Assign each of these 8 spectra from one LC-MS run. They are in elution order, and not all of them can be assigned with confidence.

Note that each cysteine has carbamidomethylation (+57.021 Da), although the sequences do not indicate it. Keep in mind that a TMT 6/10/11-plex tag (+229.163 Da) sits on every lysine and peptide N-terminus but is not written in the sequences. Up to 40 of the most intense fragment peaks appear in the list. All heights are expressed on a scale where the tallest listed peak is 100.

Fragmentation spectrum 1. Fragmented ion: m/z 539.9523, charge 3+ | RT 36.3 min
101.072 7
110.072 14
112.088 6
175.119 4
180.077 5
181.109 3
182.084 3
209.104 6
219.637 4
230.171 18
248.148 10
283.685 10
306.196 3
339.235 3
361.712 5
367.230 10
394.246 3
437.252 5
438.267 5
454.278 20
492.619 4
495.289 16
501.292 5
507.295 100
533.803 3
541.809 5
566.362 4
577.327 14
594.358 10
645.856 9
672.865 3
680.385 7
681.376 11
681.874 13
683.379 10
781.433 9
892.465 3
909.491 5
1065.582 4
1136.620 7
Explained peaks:
y1 175.119
b1 367.230
b2 438.267
b2++ 219.637
b3 495.289
b3++ 248.148
b4 594.358
b5++ 361.712
b8++ 533.803
y4-H3PO4 454.278
y10-H3PO4++ 541.809
y11-H3PO4++ 577.327
a1 339.235
a4 566.362
precursor-H3PO4+++ 507.295
Q immonium 101.072
H immonium 110.072
R-NH3 immonium 112.088
tag ion 230.171
Match: HAGVQTSRPIS(+79.97)R
Probability correct: 98%
Formula: C62[13C]4H114N22[15N]O22P; Species: Mus musculus

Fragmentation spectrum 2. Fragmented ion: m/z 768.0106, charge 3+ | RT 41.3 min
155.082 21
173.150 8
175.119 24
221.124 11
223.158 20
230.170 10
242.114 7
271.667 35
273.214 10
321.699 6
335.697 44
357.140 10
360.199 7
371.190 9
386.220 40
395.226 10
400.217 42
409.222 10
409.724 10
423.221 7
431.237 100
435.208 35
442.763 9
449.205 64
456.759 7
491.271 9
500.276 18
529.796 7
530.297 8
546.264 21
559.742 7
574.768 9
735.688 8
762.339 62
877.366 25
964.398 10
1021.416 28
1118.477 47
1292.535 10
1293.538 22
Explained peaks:
y1 175.119
y4 360.199
y5 431.237
y6 546.264
y8 762.339
y9 877.366
y10 964.398
y11 1021.416
y12 1118.477
y12++ 559.742
y14 1292.535
b5++ 449.205
b3-H3PO4++ 271.667
b4-H3PO4++ 335.697
b5-H3PO4++ 400.217
b6-H3PO4++ 456.759
b7-H3PO4++ 500.276
internal PG 155.082
internal SPG 242.114
internal PGSD 357.140
internal QEL 371.190
tag ion 230.170
Match: RSS(+79.97)QELSSPGSDSEDAGGAR
Probability correct: 65%
Alternatives: RS(+79.97)SQELSSPGSDSEDAGGAR 30%
Species: Mus musculus

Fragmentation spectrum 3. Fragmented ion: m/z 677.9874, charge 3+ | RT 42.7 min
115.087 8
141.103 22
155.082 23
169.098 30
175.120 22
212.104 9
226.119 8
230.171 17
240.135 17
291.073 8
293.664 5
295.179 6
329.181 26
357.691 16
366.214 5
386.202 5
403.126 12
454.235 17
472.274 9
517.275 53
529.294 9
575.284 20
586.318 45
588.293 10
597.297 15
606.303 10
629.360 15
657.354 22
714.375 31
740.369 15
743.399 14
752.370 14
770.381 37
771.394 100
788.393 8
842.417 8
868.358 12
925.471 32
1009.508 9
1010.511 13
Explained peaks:
y1 175.120
y5 517.275
y8 868.358
b4 472.274
b5 529.294
b6 586.318
b7 657.354
b8 714.375
b9 771.394
b11 925.471
y8-H3PO4 770.381
y11-H3PO4 1009.508
a7 629.360
a9 743.399
internal PA-CO 141.103
internal GP 155.082
internal PA 169.098
internal GGP 212.104
internal GPA 226.119
internal PAA 240.135
tag ion 230.171
Match: AGGGGGAGGPGPAAPSS(+79.97)PSSAR
Probability correct: 80%
Alternatives: AGGGGGAGGPGPAAPS(+79.97)SPSSAR 10%
Species: Mus musculus

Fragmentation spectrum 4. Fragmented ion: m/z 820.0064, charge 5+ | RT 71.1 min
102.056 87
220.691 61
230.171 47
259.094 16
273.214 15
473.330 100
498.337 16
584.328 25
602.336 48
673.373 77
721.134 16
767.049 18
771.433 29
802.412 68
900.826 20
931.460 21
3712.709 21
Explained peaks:
y2 473.330
b4 602.336
b5 673.373
b6 802.412
b7 931.460
b4-H2O 584.328
internal EE 259.094
E immonium 102.056
tag ion 230.171
Match: GDVTAEEAAGAS(+79.97)PAKANGQENGHVRSNGDLT(+79.97)PK
Probability correct: 45%
Alternatives: GDVTAEEAAGASPAKANGQENGHVRS(+79.97)NGDLT(+79.97)PK 10%

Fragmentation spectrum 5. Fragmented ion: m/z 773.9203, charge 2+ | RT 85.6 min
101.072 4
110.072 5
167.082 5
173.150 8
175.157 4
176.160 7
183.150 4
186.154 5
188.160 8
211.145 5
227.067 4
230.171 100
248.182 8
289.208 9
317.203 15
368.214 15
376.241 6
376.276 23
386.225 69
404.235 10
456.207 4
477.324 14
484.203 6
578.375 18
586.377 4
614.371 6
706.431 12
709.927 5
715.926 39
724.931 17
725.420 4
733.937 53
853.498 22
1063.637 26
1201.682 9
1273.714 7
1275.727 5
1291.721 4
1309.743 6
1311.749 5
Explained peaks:
y1 376.276
y2 477.324
y3 578.375
y4 706.431
y5 853.498
y7 1063.637
b1 317.203
b2 484.203
b2-H3PO4 386.225
a1 289.208
a2 456.207
precursor-H3PO4++ 724.931
internal PI-CO 183.150
internal PI 211.145
Q immonium 101.072
tag ion 230.171
Match: SS(+79.97)PIFQTTK
Probability correct: 99%
Formula: C61[13C]8H114N13[15N]2O22P; Species: Mus musculus

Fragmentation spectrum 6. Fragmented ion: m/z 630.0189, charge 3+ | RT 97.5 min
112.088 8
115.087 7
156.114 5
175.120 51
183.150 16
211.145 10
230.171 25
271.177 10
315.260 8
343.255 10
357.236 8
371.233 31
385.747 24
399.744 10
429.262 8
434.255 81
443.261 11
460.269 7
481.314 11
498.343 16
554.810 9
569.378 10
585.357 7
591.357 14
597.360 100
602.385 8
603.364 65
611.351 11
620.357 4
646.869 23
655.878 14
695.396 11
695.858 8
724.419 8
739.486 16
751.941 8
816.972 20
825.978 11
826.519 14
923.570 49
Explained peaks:
y1 175.120
y4 498.343
y5 569.378
y7 739.486
y8 826.519
y9 923.570
b1 343.255
b4 585.357
b5++ 371.233
b6++ 399.744
b12++ 695.858
y2-NH3 271.177
y4-NH3 481.314
y12-H3PO4++ 603.364
b7-H3PO4++ 434.255
b10-H3PO4++ 554.810
b11-H3PO4++ 611.351
b12-H3PO4++ 646.869
b13-H3PO4++ 695.396
b14-H3PO4++ 751.941
a1 315.260
precursor-H3PO4+++ 597.360
internal PI-CO 183.150
internal PI 211.145
R-NH3 immonium 112.088
tag ion 230.171
Match: IQGGRGS(+79.97)PSGLAPILR
Probability correct: 99%
Formula: C76[13C]4H140N24[15N]O25P; Species: Mus musculus

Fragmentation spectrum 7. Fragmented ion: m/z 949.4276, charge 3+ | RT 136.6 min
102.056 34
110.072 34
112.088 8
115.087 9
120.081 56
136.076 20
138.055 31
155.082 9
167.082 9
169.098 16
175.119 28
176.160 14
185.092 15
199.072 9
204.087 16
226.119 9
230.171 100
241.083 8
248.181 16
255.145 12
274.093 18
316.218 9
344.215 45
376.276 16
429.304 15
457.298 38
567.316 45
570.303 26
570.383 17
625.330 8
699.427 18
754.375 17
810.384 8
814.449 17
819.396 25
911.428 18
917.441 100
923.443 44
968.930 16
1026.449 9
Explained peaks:
y1 175.119
y6 570.303
y10++ 567.316
b1 344.215
b2 457.298
b3 570.383
b4 699.427
b5 814.449
y2-NH3 255.145
a1 316.218
a2 429.304
E immonium 102.056
R-NH3 immonium 112.088
F immonium 120.081
tag ion 230.171
Match: NLLEDDS(+79.97)DEEEDFFLRGPSGPR
Probability correct: 90%
Formula: C116[13C]4H182N30[15N]O47P; Species: Mus musculus

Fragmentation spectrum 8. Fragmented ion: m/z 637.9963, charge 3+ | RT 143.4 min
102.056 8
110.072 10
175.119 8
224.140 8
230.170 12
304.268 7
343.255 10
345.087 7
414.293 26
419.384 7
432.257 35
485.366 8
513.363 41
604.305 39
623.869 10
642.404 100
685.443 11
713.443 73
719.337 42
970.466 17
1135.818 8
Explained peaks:
y1 175.119
y4 432.257
y6 604.305
y7 719.337
b1 343.255
b2 414.293
b3 513.363
b4 642.404
b5 713.443
a3 485.366
a5 685.443
E immonium 102.056
tag ion 230.170
Match: LAVEALS(+79.97)SLDGDLSGR
Probability correct: 65%
Alternatives: LAVEALSS(+79.97)LDGDLSGR 35%
Species: Mus musculus

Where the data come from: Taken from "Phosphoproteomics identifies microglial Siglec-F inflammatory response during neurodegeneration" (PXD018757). Biological source: Mus musculus. Sample details: method: TMT labelled, phosphopeptide enrichment, LC-MS/MS. Proteins were digested with trypsin. Fragment ions were generated by HCD.